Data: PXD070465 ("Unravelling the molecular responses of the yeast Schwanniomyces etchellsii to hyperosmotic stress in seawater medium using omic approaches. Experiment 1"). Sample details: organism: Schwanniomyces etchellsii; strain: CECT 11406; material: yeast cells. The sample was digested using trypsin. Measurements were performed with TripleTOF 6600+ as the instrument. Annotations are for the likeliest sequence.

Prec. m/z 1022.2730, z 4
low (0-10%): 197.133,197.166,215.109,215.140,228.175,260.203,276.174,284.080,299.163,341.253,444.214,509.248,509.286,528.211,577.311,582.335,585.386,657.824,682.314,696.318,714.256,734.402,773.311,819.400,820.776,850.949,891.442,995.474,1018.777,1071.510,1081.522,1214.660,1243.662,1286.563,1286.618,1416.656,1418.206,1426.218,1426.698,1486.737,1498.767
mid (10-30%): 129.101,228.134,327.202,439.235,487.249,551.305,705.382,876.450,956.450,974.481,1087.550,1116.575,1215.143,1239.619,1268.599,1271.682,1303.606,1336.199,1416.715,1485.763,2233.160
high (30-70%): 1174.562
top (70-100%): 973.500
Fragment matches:
- 260.203: y2 +LK
- 577.311: y5 +TTD
- 705.382: y7 +GA
- 876.450: y9 +GN
- 973.500: y10 +P
- 487.249: y10²⁺
- 1087.550: y11 +N
- 1174.562: y12 +S
- 1303.606: y13 +E
- 1416.715: y14 +I
- 228.175: b2 +VK
- 341.253: b3 +L
- 585.386: b5 +PF
- 1485.763: b13
- 1116.575: b19²⁺
- 1214.660: b21²⁺ +PV
- 1271.682: b22²⁺ +N
- 956.450: y10-NH3
- 1286.563: y13-NH3
- 215.140: int. LT
- 276.174: int. FK
- 439.235: int. PVNQ
- 444.214: int. IESN
Candidate: VKLPFSENDVLDQLTFKQEPVNQIESNPGNGATTDLK
Confidence: strong
Mods: none; Elemental formula: C179H285N47O62; Theoretical neutral mass: 4085.0593 Da; Error: +0.9 ppm; Matched intensity: 51%; Backbone bonds with an ion: 16 of 36; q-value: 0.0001; Precursor neutral mass: 4085.063 Da